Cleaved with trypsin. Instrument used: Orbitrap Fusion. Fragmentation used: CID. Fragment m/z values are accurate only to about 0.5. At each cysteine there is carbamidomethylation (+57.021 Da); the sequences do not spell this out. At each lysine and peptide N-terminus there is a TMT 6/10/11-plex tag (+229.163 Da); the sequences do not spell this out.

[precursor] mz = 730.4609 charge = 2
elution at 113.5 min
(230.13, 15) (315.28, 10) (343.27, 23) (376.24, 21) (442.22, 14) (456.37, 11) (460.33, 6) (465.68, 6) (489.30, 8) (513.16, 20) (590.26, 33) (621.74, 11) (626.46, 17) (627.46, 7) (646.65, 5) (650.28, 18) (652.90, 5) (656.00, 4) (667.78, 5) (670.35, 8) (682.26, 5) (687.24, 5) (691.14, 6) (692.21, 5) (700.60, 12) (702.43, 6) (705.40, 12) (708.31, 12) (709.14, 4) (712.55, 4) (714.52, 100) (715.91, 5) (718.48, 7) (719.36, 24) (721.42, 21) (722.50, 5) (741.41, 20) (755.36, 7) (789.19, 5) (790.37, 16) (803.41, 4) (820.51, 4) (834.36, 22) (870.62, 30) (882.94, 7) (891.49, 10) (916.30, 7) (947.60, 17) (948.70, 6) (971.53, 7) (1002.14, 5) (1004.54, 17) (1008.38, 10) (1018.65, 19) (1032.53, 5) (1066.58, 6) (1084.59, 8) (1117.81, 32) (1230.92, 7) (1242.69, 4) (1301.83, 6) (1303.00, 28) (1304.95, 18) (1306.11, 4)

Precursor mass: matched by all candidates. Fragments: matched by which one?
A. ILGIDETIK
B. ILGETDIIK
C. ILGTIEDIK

A (ILGIDETIK). The b and y ions that match come to 16 for A, 10 for B and 10 for C.

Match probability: 99%
Explained peaks: 590.26 -> y3+, 1117.81 -> y8+, 870.62 -> b6+, 719.36 -> y4+, 343.27 -> b1+, 834.36 -> y5+, 376.24 -> y1+, 721.42 -> precursor-H2O++, 513.16 -> b3+, 741.41 -> b5+, 947.60 -> y6+, 1004.54 -> y7+, 626.46 -> b4+, 456.37 -> b2+, 315.28 -> a1+, 1084.59 -> b8+, 489.30 -> y2+, 971.53 -> b7+, 627.46 -> b4+ isotope, 702.43 -> y4-NH3+, 1066.58 -> b8-H2O+, 948.70 -> y6+ isotope